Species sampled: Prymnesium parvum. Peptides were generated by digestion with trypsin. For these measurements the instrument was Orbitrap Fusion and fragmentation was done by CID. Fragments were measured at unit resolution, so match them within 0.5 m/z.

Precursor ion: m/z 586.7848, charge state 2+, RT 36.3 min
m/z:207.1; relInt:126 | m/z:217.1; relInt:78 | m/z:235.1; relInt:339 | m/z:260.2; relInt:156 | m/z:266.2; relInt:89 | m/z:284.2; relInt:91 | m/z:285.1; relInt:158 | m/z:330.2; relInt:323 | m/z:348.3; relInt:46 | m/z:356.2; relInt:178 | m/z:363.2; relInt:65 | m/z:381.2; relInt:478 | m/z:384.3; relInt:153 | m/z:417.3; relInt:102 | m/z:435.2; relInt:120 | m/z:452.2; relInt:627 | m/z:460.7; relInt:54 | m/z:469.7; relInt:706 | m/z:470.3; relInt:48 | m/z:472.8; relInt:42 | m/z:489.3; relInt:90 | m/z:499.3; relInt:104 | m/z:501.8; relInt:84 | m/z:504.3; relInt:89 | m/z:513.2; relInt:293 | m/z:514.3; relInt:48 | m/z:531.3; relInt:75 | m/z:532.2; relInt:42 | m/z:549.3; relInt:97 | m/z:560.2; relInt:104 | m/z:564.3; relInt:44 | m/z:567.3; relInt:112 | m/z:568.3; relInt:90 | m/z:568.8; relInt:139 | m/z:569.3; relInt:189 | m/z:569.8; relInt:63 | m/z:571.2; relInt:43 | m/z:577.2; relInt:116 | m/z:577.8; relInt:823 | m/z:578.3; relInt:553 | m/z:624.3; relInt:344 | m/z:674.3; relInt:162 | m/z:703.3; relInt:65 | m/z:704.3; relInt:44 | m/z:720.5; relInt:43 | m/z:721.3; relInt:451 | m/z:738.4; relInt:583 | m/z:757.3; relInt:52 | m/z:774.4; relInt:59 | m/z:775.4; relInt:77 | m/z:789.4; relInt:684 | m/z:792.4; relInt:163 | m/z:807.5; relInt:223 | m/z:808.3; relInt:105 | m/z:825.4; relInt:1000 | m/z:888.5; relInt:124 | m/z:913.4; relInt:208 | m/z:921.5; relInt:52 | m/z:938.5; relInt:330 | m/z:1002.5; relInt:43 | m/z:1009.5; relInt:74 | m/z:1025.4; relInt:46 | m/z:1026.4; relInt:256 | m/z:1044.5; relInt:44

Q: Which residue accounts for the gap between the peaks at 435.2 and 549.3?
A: With a residue mass of 114.0, asparagine (N) matches the gap of 114.1.

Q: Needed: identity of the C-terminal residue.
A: Lysine, symbol K.

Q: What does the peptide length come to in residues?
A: The peptide is 11 residues long.

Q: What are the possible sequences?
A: FSLSNGDAPHK
Assignment confidence: very high, 99%

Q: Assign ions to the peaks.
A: 825.4: y8; 577.8: parent-H2O^2; 469.7: y9^2; 452.2: y4; 738.4: y7; 381.2: y3; 721.3: b7; 624.3: y6; 235.1: b2; 938.5: y9; 330.2: b3-H2O; 513.2: y10^2; 1026.4: b10; 807.5: y8-H2O; 792.4: b8; 207.1: a2; 435.2: b4; 567.3: y5; 417.3: b4-H2O; 549.3: b5; 284.2: y2; 266.2: y2-H2O; 217.1: b2-H2O; 775.4: b8-NH3; 531.3: b5-H2O; 1009.5: b10-NH3; 363.2: y3-H2O; 703.3: b7-H2O; 774.4: b8-H2O; 460.7: y9-H2O^2; 921.5: y9-NH3; 1025.4: y10; 348.3: b3; 720.5: y7-H2O